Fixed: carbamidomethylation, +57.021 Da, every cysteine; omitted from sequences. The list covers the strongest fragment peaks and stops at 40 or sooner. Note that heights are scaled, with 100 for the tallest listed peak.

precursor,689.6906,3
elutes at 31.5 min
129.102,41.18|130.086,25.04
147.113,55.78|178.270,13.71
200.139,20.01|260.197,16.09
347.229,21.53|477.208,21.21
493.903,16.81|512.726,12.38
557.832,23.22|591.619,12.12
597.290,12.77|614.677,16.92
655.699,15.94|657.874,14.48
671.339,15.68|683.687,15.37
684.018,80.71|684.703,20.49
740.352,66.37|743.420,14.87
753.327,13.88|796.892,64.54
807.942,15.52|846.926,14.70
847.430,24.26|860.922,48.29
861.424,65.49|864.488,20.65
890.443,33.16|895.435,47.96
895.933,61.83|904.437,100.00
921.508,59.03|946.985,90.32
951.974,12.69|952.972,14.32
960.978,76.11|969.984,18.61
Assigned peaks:
mz,ion
147.113,y1
260.197,y2
347.229,y3
557.832,y10²⁺
657.874,y12²⁺
753.327,b6
477.208,b8²⁺
512.726,b9²⁺
740.352,b13²⁺
796.892,b14²⁺
860.922,b15²⁺
904.437,b16²⁺
960.978,b17²⁺
129.102,y1-H2O
130.086,y1-NH3
946.985,y17-H2O²⁺
895.435,b16-H2O²⁺
895.933,b16-NH3²⁺
951.974,b17-H2O²⁺
683.687,parent-H2O³⁺
684.018,parent-NH3³⁺
861.424,b15²⁺ 13C
Suggested sequence: RSHENEAEALRGEIQSLK (90%)
Precursor mass error: -0.2 ppm; Explained intensity: 73%; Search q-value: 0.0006; Protein: Unconventional myosin-Va (MYO5A, Q9Y4I1); Position in protein: 1358-1375; Order taken from the database: R1-E6, A7-E8, L10-E13

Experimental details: The sample was taken from Homo sapiens. The sample: run type: fraction series; material: purified dynactin complex from brain; treatment: BS3 crosslinking; dose: 1.5 mM BS3; time: 2 hours crosslinking at 4 °C; extract: strong cation exchange crosslink enrichment; fraction: SCX fractions 24-27. Proteolysis was carried out with trypsin. Source instrument: Orbitrap Fusion Lumos.